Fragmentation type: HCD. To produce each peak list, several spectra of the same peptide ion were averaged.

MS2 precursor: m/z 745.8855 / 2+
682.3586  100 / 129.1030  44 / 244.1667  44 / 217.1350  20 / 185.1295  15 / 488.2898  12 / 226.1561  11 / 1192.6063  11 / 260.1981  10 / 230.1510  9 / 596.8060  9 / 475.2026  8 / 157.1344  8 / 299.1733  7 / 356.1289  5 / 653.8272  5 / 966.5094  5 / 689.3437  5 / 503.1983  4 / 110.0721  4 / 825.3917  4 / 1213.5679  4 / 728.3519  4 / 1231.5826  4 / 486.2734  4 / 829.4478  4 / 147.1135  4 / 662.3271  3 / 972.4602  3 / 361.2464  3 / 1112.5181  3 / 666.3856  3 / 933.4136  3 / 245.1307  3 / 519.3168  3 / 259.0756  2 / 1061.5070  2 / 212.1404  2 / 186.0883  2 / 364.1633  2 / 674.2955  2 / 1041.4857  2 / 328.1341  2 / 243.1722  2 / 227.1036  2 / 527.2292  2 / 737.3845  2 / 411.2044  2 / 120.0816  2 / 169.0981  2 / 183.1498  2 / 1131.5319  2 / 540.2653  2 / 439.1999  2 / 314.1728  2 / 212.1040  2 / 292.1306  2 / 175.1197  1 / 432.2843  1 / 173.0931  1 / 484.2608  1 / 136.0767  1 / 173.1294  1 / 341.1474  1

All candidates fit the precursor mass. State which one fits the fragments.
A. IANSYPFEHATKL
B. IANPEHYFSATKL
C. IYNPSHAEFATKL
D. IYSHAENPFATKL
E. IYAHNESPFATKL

Choose B, IANPEHYFSATKL.

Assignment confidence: 99%
Interpreted peaks:
m/z 110.07: immonium H
m/z 120.08: immonium F
m/z 136.08: immonium Y
m/z 157.13: a2
m/z 185.13: b2
m/z 243.17: y2-NH3
m/z 260.20: y2
m/z 299.17: b3
m/z 341.15: internal NPE
m/z 361.25: y3
m/z 364.16: internal PEH
m/z 432.28: y4
m/z 519.32: y5
m/z 527.23: internal PEHY
m/z 596.81: y10(2+)
m/z 653.83: y11(2+)
m/z 662.33: b6
m/z 666.39: y6
m/z 674.30: internal PEHYF
m/z 689.34: y12(2+)
m/z 825.39: b7
m/z 829.45: y7
m/z 966.51: y8
m/z 972.46: b8
m/z 1041.49: b9-H2O
m/z 1112.52: b10-H2O
m/z 1192.61: y10
m/z 1213.57: b11-H2O
m/z 1231.58: b11